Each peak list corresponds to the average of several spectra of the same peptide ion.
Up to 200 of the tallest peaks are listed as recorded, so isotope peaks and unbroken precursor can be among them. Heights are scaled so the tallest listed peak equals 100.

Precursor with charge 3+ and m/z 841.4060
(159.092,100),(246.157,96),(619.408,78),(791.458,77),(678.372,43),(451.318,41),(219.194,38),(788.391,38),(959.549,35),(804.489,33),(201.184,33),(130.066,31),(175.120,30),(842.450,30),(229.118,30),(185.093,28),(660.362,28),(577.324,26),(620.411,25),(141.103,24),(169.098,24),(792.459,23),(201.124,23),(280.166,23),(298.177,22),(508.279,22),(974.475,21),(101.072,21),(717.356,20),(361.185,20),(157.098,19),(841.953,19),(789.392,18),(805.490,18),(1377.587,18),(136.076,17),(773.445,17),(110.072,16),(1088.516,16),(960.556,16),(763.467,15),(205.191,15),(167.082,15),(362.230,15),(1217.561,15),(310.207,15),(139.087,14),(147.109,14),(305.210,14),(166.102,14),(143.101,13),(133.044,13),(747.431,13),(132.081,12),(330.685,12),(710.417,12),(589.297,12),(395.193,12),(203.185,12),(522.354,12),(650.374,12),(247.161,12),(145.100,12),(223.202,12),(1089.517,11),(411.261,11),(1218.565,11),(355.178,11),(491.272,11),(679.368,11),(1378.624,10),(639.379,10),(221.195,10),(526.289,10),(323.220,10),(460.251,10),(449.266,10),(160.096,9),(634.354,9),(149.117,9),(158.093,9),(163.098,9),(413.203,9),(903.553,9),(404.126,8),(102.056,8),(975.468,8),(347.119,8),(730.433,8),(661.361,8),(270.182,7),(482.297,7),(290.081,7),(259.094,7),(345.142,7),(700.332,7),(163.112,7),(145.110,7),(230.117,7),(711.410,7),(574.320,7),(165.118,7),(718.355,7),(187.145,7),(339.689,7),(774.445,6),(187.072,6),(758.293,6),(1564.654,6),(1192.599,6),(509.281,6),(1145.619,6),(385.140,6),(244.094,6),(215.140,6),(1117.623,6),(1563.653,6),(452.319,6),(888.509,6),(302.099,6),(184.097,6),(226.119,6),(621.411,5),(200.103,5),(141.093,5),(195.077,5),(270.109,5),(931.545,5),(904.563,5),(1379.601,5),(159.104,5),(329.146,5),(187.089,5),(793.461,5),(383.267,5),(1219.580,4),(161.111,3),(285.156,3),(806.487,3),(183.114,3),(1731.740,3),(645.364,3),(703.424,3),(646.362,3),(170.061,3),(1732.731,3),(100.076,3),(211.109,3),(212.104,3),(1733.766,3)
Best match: (+304.21)-GSQTLPAWC(+57.02)ENWAQEVDAR
Chance of being right: 99%
PTMs: an iTRAQ 8-plex tag on the N-terminus and carbamidomethylation on C9; Formula: C102[13C]7H164N31[15N]O35S; Calculated monoisotopic mass: 2521.1963 Da; Backbone bonds with an ion: 18 of 18; From protein: L-seryl-tRNA(Sec) selenium transferase (selA, P0A821); Taxon: Escherichia coli; Order taken from the database: none
Ions assigned:
159.092 → imm W
246.157 → y2
791.458 → b5
678.372 → b4
788.391 → y7
959.549 → b7
175.120 → y1
660.362 → b4-H2O
577.324 → b3
792.459 → b5 isotope
974.475 → y8
101.072 → imm Q
717.356 → y6
361.185 → y3
789.392 → y7 isotope
1377.587 → y11
773.445 → b5-H2O
1088.516 → y9
960.556 → b7 isotope
763.467 → a5
362.230 → b1
1217.561 → y10
305.210 → cleaved tag
133.044 → imm C(cam)
589.297 → y5
650.374 → a4
247.161 → y2 isotope
1089.517 → y9 isotope
1218.565 → y10 isotope
355.178 → int(PAW)
679.368 → b4 isotope
460.251 → y4
449.266 → b2
160.096 → imm W isotope
158.093 → y1-NH3
404.126 → int(C(+57.02)EN)
102.056 → imm E
975.468 → y8 isotope
661.361 → b4-H2O isotope
700.332 → y6-NH3
718.355 → y6 isotope
774.445 → b5-H2O isotope
758.293 → int(PAWC(+57.02)EN)
1564.654 → y12 isotope
1145.619 → b8
1117.623 → a8
1563.653 → y12
888.509 → b6
931.545 → a7
329.146 → int(AQE)
793.461 → b5 2nd isotope
1219.580 → y10 2nd isotope
1731.740 → y14
1732.731 → y14 isotope

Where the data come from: The sample material stems from Escherichia coli. Spectra were acquired by HCD fragmentation.